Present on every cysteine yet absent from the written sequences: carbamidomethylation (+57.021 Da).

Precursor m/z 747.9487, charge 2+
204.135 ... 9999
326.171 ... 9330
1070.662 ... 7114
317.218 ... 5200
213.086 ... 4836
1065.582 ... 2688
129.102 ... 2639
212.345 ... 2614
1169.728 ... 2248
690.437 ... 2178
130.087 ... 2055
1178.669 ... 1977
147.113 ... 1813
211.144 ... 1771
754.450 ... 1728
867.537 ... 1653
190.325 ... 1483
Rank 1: DPLVGLKENVIIGK [99%]
Monoisotopic mass: 1493.8817 Da
Precursor mass error: +0.7 ppm
Share of listed intensity explained: 91%
Bonds covered: 8 of 13
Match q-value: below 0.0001
Precursor neutral mass: 1493.883 Da
Peak labels:
204.135 ... 9999 "y2"
326.171 ... 9330 "b3"
1070.662 ... 7114 "y10"
317.218 ... 5200 "y3"
213.086 ... 4836 "b2"
1065.582 ... 2688 "b10"
129.102 ... 2639 "y1-H2O"
212.345 ... 2614 "?"
1169.728 ... 2248 "y11"
690.437 ... 2178 "y13 2+"
130.087 ... 2055 "y1-NH3"
1178.669 ... 1977 "b11"
147.113 ... 1813 "y1"
211.144 ... 1771 "internal PL"
754.450 ... 1728 "y7-H2O"
867.537 ... 1653 "?"
190.325 ... 1483 "?"

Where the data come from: The biological source of the sample is Microbacterium sp. Protein digestion was performed with trypsin. The spectra were recorded on Q Exactive HF.